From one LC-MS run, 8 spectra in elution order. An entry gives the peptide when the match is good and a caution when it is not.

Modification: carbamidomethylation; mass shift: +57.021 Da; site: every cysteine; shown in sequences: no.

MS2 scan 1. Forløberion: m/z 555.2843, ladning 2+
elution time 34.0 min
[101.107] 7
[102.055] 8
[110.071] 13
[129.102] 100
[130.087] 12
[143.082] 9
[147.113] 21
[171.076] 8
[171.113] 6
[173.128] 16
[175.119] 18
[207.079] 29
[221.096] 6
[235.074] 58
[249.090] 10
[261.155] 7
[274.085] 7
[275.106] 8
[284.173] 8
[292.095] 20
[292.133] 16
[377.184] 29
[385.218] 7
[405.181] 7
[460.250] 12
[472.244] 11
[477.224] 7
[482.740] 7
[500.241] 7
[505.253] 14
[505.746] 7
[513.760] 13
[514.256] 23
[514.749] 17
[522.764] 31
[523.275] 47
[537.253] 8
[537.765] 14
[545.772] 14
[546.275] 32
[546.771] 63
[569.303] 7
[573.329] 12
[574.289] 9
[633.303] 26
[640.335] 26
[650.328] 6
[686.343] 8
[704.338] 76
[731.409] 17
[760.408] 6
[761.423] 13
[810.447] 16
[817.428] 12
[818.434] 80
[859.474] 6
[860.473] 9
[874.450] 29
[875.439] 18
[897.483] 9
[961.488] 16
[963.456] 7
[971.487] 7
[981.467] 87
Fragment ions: -
Peptide call: unidentified
Measured neutral mass: 1108.554 Da
Seems to contain ions of: M(ox)SGIATM(ox)THK (2+), giving y1 = 147.11; b2 = 235.07; y2 = 284.17; b3 = 292.10; y3 = 385.22; b4 = 405.18; y5 = 633.30; y6 = 704.34; y7 = 817.43; y8 = 874.45

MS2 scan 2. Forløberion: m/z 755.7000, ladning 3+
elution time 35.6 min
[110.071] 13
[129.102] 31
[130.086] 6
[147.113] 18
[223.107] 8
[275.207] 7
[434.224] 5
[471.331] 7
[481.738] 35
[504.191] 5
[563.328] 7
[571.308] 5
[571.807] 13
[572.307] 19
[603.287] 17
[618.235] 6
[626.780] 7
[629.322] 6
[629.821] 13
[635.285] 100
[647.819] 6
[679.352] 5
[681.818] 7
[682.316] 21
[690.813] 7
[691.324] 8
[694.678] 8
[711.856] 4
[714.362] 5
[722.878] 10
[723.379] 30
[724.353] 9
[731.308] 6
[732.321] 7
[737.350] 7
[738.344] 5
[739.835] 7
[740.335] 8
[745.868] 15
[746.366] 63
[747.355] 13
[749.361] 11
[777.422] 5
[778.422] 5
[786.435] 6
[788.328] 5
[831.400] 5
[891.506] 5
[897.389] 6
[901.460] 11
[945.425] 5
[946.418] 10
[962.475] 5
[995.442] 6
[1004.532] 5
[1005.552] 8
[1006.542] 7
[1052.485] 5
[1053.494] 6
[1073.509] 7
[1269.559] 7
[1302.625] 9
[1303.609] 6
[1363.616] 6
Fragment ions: -
Peptide call: unknown
Measured neutral mass: 2264.078 Da

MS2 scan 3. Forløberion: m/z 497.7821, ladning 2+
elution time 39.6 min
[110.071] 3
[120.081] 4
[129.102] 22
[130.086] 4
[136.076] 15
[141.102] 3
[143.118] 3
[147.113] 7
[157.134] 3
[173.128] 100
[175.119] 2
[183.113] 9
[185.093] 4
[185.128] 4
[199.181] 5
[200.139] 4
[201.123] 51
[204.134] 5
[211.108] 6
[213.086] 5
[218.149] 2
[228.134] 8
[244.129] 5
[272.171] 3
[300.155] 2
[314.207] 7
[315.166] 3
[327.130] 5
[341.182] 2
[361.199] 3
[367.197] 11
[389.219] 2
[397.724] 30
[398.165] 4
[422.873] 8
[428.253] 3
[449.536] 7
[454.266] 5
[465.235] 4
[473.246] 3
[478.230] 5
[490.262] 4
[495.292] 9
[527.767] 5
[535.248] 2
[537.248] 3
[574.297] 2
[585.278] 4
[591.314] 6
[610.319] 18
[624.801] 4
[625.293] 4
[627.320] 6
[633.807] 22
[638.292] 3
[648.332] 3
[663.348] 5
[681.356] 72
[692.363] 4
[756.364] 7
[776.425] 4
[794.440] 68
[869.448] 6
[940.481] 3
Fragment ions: y1-H2O = 129.10; y1-NH3 = 130.09; Y immonium = 136.08; y1 = 147.11; a2 = 173.13; b2-H2O = 183.11; b2 = 201.12; b3 = 314.21; y5²⁺ = 341.18; y6²⁺ = 397.72; YNKE internal = 535.25; b5 = 591.31; y5-H2O = 663.35; y5 = 681.36; y6-H2O = 776.43; y6 = 794.44
Peptide call: VTLYNKEK
Confidence: outside chance
Measured neutral mass: 993.550 Da

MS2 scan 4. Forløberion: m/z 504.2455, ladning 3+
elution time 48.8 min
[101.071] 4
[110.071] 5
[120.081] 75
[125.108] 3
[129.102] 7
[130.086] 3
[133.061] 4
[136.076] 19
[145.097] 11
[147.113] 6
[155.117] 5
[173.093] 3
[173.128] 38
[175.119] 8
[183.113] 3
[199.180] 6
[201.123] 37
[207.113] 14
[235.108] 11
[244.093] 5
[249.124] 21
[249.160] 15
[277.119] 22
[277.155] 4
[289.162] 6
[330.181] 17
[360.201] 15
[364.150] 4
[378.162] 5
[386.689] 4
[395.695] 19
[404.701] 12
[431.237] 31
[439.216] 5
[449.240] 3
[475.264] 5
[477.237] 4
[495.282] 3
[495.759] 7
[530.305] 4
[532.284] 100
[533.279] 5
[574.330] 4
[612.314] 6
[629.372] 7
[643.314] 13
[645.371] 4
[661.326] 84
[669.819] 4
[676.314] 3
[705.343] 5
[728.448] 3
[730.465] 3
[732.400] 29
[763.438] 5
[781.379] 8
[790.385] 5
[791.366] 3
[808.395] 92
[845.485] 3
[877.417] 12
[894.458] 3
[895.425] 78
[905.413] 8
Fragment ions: H immonium = 110.07; y1-H2O = 129.10; y1-NH3 = 130.09; Y immonium = 136.08; a2 = 145.10; y1 = 147.11; b2 = 173.09; y7-H2O²⁺ = 449.24; y10²⁺ = 612.31; y11²⁺ = 669.82; y12²⁺ = 705.34
Peptide call: TADNGHTYIYLDK
Confidence: outside chance
Measured neutral mass: 1509.715 Da
Looks chimeric with: LSFETAANR (2+), giving y1 = 175.12; b2 = 201.12; y2 = 289.16; y3 = 360.20; y4 = 431.24; b4 = 477.24; y5 = 532.28; y6 = 661.33; y7 = 808.40; y8 = 895.43

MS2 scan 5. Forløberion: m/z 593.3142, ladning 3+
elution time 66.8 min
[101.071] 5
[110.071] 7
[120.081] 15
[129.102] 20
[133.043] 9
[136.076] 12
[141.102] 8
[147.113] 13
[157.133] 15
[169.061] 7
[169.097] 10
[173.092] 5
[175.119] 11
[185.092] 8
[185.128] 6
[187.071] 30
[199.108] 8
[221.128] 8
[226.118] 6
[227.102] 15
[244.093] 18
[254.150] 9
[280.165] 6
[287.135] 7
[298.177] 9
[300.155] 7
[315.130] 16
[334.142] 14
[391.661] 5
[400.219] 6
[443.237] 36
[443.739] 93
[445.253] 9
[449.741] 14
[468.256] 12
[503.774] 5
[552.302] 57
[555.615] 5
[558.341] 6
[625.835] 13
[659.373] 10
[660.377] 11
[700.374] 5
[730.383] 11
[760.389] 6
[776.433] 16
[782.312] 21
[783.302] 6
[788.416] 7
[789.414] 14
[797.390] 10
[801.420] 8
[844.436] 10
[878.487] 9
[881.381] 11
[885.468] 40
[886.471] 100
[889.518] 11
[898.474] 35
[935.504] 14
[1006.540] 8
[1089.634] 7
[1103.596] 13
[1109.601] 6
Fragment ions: -
Peptide call: not identified
Measured neutral mass: 1776.921 Da
Seems to contain ions of: HLGPDM(ox)DVPAGDIGVGGR (3+), giving y1 = 175.12; y5 = 445.25; y8 = 730.38; b7 = 782.31; y9 = 801.42; b8 = 881.38; y10 = 898.47

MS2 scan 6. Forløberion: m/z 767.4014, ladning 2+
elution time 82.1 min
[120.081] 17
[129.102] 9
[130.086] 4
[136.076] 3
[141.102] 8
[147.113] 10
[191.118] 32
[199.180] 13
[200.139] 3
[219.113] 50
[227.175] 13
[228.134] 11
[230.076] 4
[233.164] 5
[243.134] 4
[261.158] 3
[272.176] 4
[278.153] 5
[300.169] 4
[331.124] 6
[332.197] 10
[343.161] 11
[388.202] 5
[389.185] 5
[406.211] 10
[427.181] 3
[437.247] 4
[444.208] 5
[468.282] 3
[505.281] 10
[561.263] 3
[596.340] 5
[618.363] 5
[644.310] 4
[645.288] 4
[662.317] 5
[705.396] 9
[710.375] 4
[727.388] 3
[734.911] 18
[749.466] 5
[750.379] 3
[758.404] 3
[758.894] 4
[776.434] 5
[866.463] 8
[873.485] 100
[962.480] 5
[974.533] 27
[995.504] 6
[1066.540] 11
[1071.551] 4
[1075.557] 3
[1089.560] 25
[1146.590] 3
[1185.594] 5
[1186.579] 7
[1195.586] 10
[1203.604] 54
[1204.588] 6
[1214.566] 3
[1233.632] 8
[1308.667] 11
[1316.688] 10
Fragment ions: -
Peptide call: none found
Measured neutral mass: 1532.788 Da
Seems to contain ions of: AFINDTPASLVQMK (2+), giving y1 = 147.11; b2 = 219.11; y2 = 278.15; b3 = 332.20; y3 = 406.21; y4 = 505.28; b5 = 561.26; y5 = 618.36; b6 = 662.32; y6 = 705.40; y7 = 776.43; y8 = 873.49; y9 = 974.53; y10 = 1089.56; y11 = 1203.60; y12 = 1316.69

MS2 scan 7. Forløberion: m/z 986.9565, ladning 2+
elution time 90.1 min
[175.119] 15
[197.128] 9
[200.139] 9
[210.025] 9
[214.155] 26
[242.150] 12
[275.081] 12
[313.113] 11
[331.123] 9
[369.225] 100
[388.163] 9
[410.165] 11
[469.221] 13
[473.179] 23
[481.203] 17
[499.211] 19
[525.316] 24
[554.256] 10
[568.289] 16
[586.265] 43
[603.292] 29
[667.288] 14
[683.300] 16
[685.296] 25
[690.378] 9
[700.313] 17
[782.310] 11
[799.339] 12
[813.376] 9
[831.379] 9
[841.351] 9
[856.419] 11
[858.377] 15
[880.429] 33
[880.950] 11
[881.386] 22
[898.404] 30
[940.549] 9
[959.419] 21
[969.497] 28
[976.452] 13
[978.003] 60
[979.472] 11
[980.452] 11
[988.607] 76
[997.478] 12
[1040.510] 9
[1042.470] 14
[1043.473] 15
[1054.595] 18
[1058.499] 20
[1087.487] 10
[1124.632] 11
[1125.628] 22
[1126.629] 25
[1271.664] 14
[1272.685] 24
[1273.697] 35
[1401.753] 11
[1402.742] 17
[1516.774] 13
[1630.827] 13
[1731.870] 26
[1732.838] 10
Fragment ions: -
Peptide call: not identified
Measured neutral mass: 1971.898 Da

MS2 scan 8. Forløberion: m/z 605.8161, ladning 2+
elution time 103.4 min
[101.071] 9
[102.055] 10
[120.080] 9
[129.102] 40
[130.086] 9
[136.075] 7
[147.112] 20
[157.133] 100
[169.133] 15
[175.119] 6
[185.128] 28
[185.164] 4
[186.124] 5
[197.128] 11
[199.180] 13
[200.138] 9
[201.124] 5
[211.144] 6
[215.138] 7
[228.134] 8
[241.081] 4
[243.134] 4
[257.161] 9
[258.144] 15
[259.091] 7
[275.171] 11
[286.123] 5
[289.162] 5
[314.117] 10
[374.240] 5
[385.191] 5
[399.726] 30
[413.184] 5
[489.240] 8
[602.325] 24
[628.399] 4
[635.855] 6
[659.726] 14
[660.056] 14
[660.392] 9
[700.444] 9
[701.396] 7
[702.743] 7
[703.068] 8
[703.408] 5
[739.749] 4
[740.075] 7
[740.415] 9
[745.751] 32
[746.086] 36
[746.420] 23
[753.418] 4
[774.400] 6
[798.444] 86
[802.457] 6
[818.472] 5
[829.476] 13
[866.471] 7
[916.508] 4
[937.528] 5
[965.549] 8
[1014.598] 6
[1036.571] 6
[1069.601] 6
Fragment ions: -
Peptide call: not identified
Measured neutral mass: 1209.618 Da

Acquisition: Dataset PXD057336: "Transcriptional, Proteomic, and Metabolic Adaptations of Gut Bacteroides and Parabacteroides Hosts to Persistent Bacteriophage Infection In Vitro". The protease used was trypsin. Fragmentation: HCD; instrument: Orbitrap Exploris 480.